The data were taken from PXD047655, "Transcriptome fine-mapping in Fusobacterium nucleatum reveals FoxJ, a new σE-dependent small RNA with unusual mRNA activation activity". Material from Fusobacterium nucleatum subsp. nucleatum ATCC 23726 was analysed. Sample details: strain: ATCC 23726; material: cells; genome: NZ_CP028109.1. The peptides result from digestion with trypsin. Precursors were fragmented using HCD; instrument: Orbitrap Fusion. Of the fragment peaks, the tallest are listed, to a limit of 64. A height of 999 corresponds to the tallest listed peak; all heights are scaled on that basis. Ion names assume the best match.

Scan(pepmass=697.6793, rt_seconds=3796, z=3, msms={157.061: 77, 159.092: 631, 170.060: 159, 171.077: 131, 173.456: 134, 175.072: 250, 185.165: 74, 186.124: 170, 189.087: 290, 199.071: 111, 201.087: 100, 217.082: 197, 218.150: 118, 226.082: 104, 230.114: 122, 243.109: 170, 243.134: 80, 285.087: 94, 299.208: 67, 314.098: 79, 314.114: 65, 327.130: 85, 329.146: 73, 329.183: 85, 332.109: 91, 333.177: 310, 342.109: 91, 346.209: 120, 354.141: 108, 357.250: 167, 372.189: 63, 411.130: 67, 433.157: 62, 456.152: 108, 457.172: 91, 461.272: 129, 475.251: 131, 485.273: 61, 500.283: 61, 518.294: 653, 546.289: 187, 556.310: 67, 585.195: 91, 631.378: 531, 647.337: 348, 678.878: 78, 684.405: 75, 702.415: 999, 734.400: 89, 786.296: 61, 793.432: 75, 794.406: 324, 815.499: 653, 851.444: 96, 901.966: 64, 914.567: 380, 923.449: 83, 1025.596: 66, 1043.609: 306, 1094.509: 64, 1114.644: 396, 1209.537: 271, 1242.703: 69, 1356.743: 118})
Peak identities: 333.177 y3+; 461.272 y4+; 518.294 y5+; 631.378 y6+; 702.415 y7+; 815.499 y8+; 914.567 y9+; 1043.609 y10+; 1114.644 y11+; 1242.703 y12+; 1356.743 y13+; 678.878 y13++; 793.432 y15++; 175.072 b2+; 500.283 y5-H2O+; 684.405 y7-H2O+; 1025.596 y10-H2O+; 734.400 y14-NH3++; 157.061 b2-H2O+; 186.124 int. GK; 189.087 int. N[+0.9840]T-CO; 199.071 int. N[+0.9840]T-H2O; 201.087 int. AE; 217.082 int. N[+0.9840]T; 230.114 int. TQ; 243.109 int. QN; 299.208 int. LGK; 314.098 int. N[+0.9840]TD-H2O; 329.146 int. QAE; 332.109 int. N[+0.9840]TD; 372.189 int. GKGE; 433.157 int. N[+0.9840]TDT
Best match: SSN[+0.9840]TDTQNQAEVIALGKGEK
Confidence: 60%
Alternative assignments: SSNTDTQ[+0.9840]NQAEVIALGKGEK - 5%; something else - 35%
The peaks do not settle the modification site.